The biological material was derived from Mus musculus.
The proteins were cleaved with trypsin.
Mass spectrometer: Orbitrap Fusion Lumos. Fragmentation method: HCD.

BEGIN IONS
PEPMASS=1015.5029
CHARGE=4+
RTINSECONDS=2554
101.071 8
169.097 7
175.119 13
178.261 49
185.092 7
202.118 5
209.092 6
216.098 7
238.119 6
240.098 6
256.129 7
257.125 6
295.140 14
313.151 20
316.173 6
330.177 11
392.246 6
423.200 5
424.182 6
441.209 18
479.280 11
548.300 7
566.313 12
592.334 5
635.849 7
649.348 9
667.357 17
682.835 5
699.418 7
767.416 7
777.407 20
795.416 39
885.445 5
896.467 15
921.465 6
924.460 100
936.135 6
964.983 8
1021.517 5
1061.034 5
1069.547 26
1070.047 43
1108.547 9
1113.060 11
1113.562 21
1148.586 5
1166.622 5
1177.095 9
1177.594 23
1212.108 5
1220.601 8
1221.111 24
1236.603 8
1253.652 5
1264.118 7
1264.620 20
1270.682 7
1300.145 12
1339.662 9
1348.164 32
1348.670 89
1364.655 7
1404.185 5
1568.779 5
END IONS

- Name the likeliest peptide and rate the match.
  [+304.2071]-SSSTQEPSQQPASSGASPLSASEGPESPGSSRPSVAGLR - very strong

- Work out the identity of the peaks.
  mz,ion
175.119,y1
699.418,y7
592.334,y12++
1270.682,y13
635.849,y13++
777.407,y16++
885.445,y18++
1069.547,y22++
1113.060,y23++
1148.586,y24++
1177.095,y25++
1220.601,y26++
1264.118,y27++
1348.164,y29++
392.246,b1
479.280,b2
566.313,b3
667.357,b4
795.416,b5
924.460,b6
1021.517,b7
1108.547,b8
1236.603,b9
1364.655,b10
1166.622,y12-NH3
1253.652,y13-NH3
1061.034,y22-NH3++
1212.108,y26-NH3++
1339.662,y29-NH3++
548.300,b3-H2O
649.348,b4-H2O
896.467,a6
169.097,int PA
185.092,int PS
216.098,int SQ
238.119,int PAS-H2O
256.129,int PAS
257.125,int QQ
295.140,int PSQ-H2O
313.151,int PSQ
441.209,int PSQQ
101.071,imm. Q
1070.047,y22++ M+1
1113.562,y23++ M+1
1177.594,y25++ M+1
1264.620,y27++ M+1
1348.670,y29++ M+1